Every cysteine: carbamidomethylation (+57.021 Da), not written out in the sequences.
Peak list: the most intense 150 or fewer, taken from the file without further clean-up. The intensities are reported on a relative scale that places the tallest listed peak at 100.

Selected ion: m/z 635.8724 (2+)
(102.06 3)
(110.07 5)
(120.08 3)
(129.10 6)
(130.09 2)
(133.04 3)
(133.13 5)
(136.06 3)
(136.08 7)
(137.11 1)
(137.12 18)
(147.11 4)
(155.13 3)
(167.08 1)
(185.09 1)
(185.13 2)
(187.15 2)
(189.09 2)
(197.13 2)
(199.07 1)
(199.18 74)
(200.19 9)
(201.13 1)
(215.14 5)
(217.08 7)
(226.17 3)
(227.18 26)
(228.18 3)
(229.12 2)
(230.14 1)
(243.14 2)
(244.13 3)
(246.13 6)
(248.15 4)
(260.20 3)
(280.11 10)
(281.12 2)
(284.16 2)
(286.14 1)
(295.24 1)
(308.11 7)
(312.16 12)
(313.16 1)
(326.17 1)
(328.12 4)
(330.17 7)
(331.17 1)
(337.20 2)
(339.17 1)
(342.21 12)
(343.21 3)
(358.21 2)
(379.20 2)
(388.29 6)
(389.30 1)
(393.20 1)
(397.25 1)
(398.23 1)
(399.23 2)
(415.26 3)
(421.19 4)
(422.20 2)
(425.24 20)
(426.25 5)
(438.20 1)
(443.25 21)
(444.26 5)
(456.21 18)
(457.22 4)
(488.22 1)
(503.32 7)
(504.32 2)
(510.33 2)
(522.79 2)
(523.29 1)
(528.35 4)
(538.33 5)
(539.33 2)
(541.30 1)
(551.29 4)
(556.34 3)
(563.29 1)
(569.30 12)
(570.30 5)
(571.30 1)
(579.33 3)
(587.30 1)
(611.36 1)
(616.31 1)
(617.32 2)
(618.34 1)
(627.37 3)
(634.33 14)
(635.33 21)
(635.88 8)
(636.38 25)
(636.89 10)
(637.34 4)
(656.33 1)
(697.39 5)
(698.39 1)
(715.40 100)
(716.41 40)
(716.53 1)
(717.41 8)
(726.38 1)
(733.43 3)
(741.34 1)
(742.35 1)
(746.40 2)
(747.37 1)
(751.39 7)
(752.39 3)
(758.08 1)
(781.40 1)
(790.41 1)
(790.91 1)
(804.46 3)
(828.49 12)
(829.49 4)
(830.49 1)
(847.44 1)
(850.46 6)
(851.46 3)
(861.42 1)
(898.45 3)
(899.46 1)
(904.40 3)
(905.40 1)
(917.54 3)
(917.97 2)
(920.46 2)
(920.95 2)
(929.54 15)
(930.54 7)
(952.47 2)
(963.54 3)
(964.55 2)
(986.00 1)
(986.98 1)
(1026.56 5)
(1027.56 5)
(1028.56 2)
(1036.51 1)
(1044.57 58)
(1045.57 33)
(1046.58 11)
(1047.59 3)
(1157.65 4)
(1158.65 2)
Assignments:
- 147.11: y(1)
- 260.20: y(2)
- 388.29: y(3)
- 503.32: y(4)
- 715.40: y(6)
- 358.21: y(6) 2+
- 828.49: y(7)
- 929.54: y(8)
- 1044.57: y(9)
- 522.79: y(9) 2+
- 1157.65: y(10)
- 579.33: y(10) 2+
- 227.18: b(2)
- 342.21: b(3)
- 443.25: b(4)
- 556.34: b(5)
- 129.10: y(1)-H2O
- 130.09: y(1)-NH3
- 697.39: y(6)-H2O
- 1026.56: y(9)-H2O
- 425.24: b(4)-H2O
- 538.33: b(5)-H2O
- 199.18: a(2)
- 415.26: a(4)
- 528.35: a(5)
- 635.88: precursor 2+
- 187.15: int(TI-CO)
- 189.09: int(DT-CO)
- 197.13: int(TI-H2O)
- 199.07: int(DT-H2O)
- 201.13: int(ID-CO)
- 215.14: int(TI)
- 217.08: int(DT)
- 229.12: int(ID)
- 244.13: int(DK)
- 312.16: int(IDT-H2O)
- 326.17: int(IPD)
- 328.12: int(PDD)
- 330.17: int(IDT)
- 456.21: int(PDDK)
- 569.30: int(PDDKL)
- 200.19: a(2) isotope
- 228.18: b(2) isotope
- 313.16: int(IDT-H2O) isotope
- 331.17: int(IDT) isotope
- 343.21: b(3) isotope
- 389.30: y(3) isotope
- 426.25: b(4)-H2O isotope
- 444.26: b(4) isotope
- 457.22: int(PDDK) isotope
- 504.32: y(4) isotope
- 523.29: y(9) 2+ isotope
- 539.33: b(5)-H2O isotope
- 570.30: int(PDDKL) isotope
- 571.30: int(PDDKL) 2nd isotope
- 698.39: y(6)-H2O isotope
- 716.41: y(6) isotope
- 717.41: y(6) 2nd isotope
- 829.49: y(7) isotope
- 830.49: y(7) 2nd isotope
- 930.54: y(8) isotope
- 1027.56: y(9)-H2O isotope
- 1028.56: y(9)-H2O 2nd isotope
- 1045.57: y(9) isotope
- 1046.58: y(9) 2nd isotope
- 1158.65: y(10) isotope
Proposed sequence: LIDTIPDDKLK
Estimated probability: 0.99
Mods: none | Formula: C57H99N13O19 | Theoretical neutral mass: 1269.7180 Da | Intensity explained: 70% | Bond coverage: 9 of 10 | Taxon: Homo sapiens | Residues whose order the peaks leave open: P6-D7

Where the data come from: The sample under study is from Homo sapiens. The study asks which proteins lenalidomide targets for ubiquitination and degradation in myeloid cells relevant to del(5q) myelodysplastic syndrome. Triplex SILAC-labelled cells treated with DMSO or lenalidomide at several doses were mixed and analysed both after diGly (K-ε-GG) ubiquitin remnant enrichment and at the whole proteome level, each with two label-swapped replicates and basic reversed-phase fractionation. Recorded for this sample: extract: whole proteome; method: triplex SILAC (light/medium/heavy), basic reversed-phase fractionation, Q Exactive; silac mix: light lenalidomide 1 uM, medium lenalidomide 10 uM, heavy DMSO; fraction: 01. Protease used: trypsin. Spectra were acquired by HCD fragmentation.